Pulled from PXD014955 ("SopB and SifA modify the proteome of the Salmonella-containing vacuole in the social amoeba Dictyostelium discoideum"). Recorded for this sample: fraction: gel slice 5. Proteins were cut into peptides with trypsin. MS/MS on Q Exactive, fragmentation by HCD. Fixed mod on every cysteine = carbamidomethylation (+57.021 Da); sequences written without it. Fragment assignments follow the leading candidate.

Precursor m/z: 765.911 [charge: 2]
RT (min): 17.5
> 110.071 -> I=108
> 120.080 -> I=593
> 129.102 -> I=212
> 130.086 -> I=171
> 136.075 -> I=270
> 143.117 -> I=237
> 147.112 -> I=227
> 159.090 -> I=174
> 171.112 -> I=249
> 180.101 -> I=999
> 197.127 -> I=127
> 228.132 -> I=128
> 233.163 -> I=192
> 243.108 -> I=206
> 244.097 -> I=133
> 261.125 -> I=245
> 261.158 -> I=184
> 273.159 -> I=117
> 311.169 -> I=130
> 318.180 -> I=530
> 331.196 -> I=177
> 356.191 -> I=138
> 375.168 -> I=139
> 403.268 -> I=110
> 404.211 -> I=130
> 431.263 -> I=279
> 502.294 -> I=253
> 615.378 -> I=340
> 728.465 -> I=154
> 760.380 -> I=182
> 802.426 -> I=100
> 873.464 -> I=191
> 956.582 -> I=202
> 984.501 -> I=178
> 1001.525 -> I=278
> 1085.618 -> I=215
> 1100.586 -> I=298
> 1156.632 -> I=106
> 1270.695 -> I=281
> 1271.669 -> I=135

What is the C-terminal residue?
K = lysine.

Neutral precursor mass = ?
1529.807 Da = 2 × (m/z − 1.00728).

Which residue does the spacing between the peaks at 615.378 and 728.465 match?
The step is 113.087; leucine or isoleucine (L/I) has residue mass 113.084 and matches it.

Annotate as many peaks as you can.
y1-H2O: 129.102
y1-NH3: 130.086
y1: 147.112
b2-CH4SO: 197.127
b2: 261.125
b3-CH4SO: 311.169
int. LNQ: 356.191
b3: 375.168
y4: 502.294
y5: 615.378
y6: 728.465
y8: 956.582
y9: 1085.618
y11: 1270.695

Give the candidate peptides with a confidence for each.
LM(ox)NAEDLILNQIK
Estimated confidence: almost certain, 99%
Next best: none